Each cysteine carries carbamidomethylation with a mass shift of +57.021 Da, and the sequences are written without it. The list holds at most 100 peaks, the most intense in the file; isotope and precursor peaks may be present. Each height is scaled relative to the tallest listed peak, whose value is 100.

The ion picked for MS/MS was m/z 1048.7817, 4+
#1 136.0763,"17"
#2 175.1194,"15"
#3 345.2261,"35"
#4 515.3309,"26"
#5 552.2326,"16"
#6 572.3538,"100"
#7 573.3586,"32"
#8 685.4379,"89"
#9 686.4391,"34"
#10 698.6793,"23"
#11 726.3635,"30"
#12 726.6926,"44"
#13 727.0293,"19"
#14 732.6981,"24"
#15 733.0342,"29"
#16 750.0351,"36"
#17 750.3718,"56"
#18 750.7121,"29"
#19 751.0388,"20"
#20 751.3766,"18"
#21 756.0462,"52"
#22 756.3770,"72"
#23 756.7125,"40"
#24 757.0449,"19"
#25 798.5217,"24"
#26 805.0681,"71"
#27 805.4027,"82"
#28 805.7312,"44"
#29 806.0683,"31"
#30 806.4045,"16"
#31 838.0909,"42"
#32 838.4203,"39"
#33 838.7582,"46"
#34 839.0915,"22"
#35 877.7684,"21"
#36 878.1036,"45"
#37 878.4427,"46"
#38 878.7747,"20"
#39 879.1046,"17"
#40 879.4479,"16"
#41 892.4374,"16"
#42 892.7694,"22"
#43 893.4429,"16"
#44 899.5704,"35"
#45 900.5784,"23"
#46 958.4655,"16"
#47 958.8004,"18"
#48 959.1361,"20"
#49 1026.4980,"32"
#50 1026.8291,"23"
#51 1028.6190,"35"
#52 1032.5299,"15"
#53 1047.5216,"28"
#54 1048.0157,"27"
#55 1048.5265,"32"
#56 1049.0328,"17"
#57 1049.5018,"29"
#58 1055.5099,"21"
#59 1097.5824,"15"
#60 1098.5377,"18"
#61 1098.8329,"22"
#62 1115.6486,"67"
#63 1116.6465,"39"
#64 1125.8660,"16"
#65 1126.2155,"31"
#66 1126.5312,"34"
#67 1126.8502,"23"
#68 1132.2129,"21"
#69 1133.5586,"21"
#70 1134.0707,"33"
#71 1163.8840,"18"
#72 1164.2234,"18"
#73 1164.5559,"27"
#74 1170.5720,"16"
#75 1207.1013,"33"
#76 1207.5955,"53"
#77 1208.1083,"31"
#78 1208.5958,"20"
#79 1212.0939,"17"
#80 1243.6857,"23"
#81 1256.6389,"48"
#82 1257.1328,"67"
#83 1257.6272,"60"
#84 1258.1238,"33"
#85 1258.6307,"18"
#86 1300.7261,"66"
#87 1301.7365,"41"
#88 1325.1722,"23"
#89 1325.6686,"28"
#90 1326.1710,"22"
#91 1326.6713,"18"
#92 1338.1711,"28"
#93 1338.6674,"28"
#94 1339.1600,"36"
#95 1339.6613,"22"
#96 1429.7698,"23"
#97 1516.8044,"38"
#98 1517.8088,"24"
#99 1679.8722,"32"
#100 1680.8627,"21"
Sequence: (ac)-PTSAAVTRAFLERGHTEIDTAFVYSEGQSETILGGLGLR
Confidence: good
Calculated mass: 4191.1237 Da
Precursor mass error: -6.2 ppm
Share of listed intensity explained: 36%
From protein: Aldo-keto reductase family 7 member A3 (AKR7A3, O95154)
Protein positions: 26-64
Species: Homo sapiens
Observed mass: 4191.098 Da
Order not shown by the fragments: P1-T20, F22-V23, G35-L36, G37-L38
Explained peaks: 572.3538 [y(6)], 685.4379 [y(7)], 1115.6486 [y(11)], 1300.7261 [y(13)], 1301.7365 [y(13) 13C], 1116.6465 [y(11) 13C], 1516.8044 [y(15)], 1339.1600 [y(25)-H2O^2 13C2], 345.2261 [y(3)], 899.5704 [y(9)], 1028.6190 [y(10)], 686.4391 [y(7) 13C], 1134.0707 [b(21)^2], 573.3586 [y(6) 13C], 1679.8722 [y(16)], 1026.4980 [b(28)^3], 733.0342 [b(20)^3 13C], 1338.1711 [y(25)-H2O^2], 1338.6674 [y(25)-H2O^2 13C], 515.3309 [y(5)], 1517.8088 [y(15) 13C], 798.5217 [y(8)], 732.6981 [b(20)^3], 1026.8291 [b(28)^3 13C], 900.5784 [y(9) 13C], 1243.6857 [y(12)], 1429.7698 [y(14)], 1339.6613 [y(25)-H2O^2 13C3], 1132.2129 [b(31)^3], 1055.5099 [b(29)^3], 1680.8627 [y(16) 13C], 136.0763 [imm(Y)], 175.1194 [y(1)]

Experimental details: Taxon: Homo sapiens. The fragmentation method was HCD.